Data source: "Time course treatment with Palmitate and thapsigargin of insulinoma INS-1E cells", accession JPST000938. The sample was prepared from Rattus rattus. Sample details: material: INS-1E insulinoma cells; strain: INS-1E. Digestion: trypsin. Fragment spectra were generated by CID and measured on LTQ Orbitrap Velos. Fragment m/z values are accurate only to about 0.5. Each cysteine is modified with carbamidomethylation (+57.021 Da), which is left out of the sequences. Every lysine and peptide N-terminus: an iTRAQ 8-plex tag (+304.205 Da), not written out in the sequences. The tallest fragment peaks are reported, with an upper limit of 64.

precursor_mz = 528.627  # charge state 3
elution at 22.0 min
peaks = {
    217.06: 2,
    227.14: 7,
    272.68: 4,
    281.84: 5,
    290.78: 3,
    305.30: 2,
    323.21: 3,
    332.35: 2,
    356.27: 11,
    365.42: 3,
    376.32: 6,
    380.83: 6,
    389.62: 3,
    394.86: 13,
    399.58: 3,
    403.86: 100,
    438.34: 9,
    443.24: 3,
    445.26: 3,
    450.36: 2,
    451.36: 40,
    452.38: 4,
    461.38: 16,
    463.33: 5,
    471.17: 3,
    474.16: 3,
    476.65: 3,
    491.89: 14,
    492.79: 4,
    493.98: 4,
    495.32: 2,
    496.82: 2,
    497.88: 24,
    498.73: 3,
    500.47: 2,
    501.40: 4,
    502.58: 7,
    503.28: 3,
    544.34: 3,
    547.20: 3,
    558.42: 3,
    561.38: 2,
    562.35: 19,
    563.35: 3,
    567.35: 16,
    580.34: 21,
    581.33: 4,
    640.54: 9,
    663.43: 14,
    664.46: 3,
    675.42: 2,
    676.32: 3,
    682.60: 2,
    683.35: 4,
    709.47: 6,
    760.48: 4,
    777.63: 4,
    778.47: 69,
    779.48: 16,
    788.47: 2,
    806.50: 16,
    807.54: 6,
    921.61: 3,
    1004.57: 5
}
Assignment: ASVTDPEEK
Confidence in the match: 0.99
Calculated mass: 1582.8664 Da | Bond coverage: 8 of 8 | Precursor neutral mass: 1582.859 Da
Marked peaks:
- 451.36: y1+
- 580.34: y2+
- 709.47: y3+
- 806.50: y4+
- 403.86: y4++
- 921.61: y5+
- 461.38: y5++
- 561.38: y7++
- 376.32: b1+
- 463.33: b2+
- 562.35: b3+
- 663.43: b4+
- 778.47: b5+
- 438.34: b6++
- 1004.57: b7+
- 567.35: b8++
- 394.86: y4-H2O++
- 544.34: b3-H2O+
- 760.48: b5-H2O+
- 452.38: y1+ isotope
- 581.33: y2+ isotope
- 664.46: b4+ isotope
- 779.48: b5+ isotope
- 807.54: y4+ isotope